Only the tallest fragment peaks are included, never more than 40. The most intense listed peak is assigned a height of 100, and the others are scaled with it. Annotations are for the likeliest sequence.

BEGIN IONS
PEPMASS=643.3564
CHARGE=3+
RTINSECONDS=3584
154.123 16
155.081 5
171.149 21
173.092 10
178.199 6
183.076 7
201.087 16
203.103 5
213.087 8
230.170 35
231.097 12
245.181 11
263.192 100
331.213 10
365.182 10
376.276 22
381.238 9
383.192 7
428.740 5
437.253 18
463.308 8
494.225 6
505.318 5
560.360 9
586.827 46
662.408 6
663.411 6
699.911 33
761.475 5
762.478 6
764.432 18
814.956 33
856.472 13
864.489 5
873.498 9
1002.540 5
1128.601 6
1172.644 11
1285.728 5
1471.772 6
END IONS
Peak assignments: 173.092 -> a2; 183.076 -> b2-H2O; 201.087 -> b2; 203.103 -> int. TE-CO; 213.087 -> int. PD; 230.170 -> intact tag; 231.097 -> int. TE; 331.213 -> y3(2+); 376.276 -> y1; 383.192 -> b4-H2O; 428.740 -> y5-NH3(2+); 437.253 -> y5(2+); 505.318 -> y2; 586.827 -> y8(2+); 699.911 -> y10(2+); 764.432 -> y11(2+); 814.956 -> y12(2+); 856.472 -> y5-NH3; 864.489 -> y13(2+); 873.498 -> y5; 1002.540 -> y6; 1172.644 -> y8; 1285.728 -> y9
Rank 1: EAVTEILGIEPDREK(+229.16)
Match probability: 99%
Other possibilities: -
Precursor error: +0.4 ppm; Matched intensity: 59%; Protein match: Translin (Tsn, Q62348); Location: 117-131; Taxon: Mus musculus; Neutral mass: 1927.047 Da; Residues whose order the peaks leave open: E1-A2, G8-I9, P11-D12

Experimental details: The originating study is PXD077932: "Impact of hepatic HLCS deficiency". The sample was taken from Mus musculus. The sample: run type: fraction series; material: liver; genotype: Hlcs floxed; time: 24 h fasted; tmt mix: eGFP-injected control and iCre-injected Hlcs liver knockout; fraction: 24. The proteins had been digested by trypsin. Instrument: Orbitrap Fusion Lumos; fragmentation: HCD.